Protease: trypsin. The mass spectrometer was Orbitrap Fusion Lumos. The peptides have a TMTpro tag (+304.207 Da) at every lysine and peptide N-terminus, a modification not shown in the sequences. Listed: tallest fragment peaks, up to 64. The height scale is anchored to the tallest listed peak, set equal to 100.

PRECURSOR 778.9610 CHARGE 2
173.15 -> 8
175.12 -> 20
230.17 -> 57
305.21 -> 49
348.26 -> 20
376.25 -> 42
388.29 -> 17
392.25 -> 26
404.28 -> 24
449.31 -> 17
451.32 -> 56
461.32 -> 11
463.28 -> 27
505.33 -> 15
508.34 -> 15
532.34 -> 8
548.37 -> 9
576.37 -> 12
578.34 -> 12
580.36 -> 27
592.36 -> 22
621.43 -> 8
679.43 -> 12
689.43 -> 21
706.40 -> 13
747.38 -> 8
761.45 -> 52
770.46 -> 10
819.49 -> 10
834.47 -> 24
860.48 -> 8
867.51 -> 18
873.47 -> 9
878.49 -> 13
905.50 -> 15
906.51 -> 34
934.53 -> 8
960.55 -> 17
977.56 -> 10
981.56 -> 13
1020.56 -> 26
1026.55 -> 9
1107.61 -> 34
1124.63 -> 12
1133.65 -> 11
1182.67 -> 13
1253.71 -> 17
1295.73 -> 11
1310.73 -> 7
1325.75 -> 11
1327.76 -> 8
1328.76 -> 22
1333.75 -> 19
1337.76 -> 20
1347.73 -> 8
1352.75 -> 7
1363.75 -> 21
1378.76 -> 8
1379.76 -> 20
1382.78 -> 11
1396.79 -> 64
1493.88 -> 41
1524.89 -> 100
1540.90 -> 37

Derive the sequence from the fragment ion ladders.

Precursor at m/z 778.9610 and 2+, hence neutral mass 1555.907 Da.

Start at 19.018 (water plus a proton) and follow the y series from the C-terminus:
y1 451.32: +432.30 = K(+304.21)
y2 580.36: +129.04 = E
y3 679.43: +99.07 = V
y5 867.51: +188.08 = a gap that fits G + M, or S + T (order open)
y6 981.56: +114.05 = N
Last y ion to MH+: 575.35 = a gap that fits D + R, after taking off the terminal +304.21 (order open)

The b-ion series, read from the N-terminus, with a start of 1.007 (one proton):
b1 376.25: +375.24 = A with the terminal +304.21
b2 463.28: +87.03 = S
b3 576.37: +113.09 = L/I
b? 878.49: +302.12 = a gap, not read here
b? 977.56: +99.07 = V
Final b -> MH+ less water: 561.34 = a gap that fits E + K(+304.21) (order open)

What the steps support is ASLN(188.08 Da)VEK; they leave the rest open. Leu and Ile weigh the same, so both are written L.

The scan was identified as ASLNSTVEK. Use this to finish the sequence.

188.08: ST, 188.080 by calculation
Whole peptide: calculated 1555.907 Da, measured 1555.907.

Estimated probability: 99%
Peak labels: 451.32: y1+, 305.21: cleaved tag, 376.25: b1+, 463.28: b2+, 580.36: y2+, 348.26: a1+, 867.51: y5+, 981.56: y6+, 878.49: b6+, 576.37: b3+, 679.43: y3+, 977.56: b7+, 548.37: a3+, 860.48: b6-H2O+